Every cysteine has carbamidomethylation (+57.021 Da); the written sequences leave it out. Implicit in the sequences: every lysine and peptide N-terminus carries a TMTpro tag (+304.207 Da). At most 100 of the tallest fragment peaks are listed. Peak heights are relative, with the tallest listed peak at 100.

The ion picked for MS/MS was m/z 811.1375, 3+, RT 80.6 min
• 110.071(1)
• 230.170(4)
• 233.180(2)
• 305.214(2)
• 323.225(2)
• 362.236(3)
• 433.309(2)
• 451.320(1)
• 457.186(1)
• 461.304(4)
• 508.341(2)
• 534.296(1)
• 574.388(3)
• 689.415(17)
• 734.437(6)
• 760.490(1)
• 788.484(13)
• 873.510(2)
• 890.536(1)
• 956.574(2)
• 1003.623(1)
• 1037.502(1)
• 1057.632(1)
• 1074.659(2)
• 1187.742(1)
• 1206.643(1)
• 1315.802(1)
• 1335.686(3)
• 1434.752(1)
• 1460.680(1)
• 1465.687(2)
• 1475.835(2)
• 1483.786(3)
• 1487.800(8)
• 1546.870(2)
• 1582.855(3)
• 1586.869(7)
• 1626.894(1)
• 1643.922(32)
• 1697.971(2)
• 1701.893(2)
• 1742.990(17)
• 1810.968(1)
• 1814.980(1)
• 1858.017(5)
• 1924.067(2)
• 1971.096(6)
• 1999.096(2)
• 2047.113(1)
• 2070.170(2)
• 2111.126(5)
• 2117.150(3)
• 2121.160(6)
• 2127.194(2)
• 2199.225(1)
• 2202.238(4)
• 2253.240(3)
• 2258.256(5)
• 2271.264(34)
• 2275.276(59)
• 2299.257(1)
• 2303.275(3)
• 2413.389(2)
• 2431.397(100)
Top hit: GVLDVPACQIAIRPEGK (0.99)
Modifications: only the fixed ones; Chemical formula: C95[13C]14H185N25[15N]4O30S; Error: -0.3 ppm; Share of listed intensity explained: 57%; Source protein: 1-phosphatidylinositol 4,5-bisphosphate phosphodiesterase gamma-1 (Plcg1, P10686); Location: 874-890; Stretches of unproven order: P14-E15
Assignments: 2431.397: p, 1643.922: y12, 689.415: b4, 1742.990: y13, 788.484: b5, 734.437: y4, 1971.096: y15, 1858.017: y14, 461.304: b2, 574.388: b3, 362.236: b1, 305.214: cleaved tag, 1697.971: b13, 1475.835: y10, 1924.067: b15, 1074.659: y7, 508.341: y2, 873.510: y5-NH3, 1546.870: y11, 433.309: a2, 2070.170: y16, 956.574: b7, 1315.802: y9, 451.320: y1, 1626.894: y12-NH3, 1187.742: y8, 890.536: y5, 457.186: int PACQ, 1003.623: y6, 1057.632: y7-NH3, 760.490: a5

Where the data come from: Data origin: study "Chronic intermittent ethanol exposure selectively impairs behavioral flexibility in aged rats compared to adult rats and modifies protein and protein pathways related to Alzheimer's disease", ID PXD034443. Species: Rattus norvegicus. The sample: material: hippocampus; time: young adult (8 weeks old at start); tmt mix: ethanol gavage and water gavage rats; fraction: 8. Proteolytic enzyme: trypsin. The instrument was Q Exactive HF.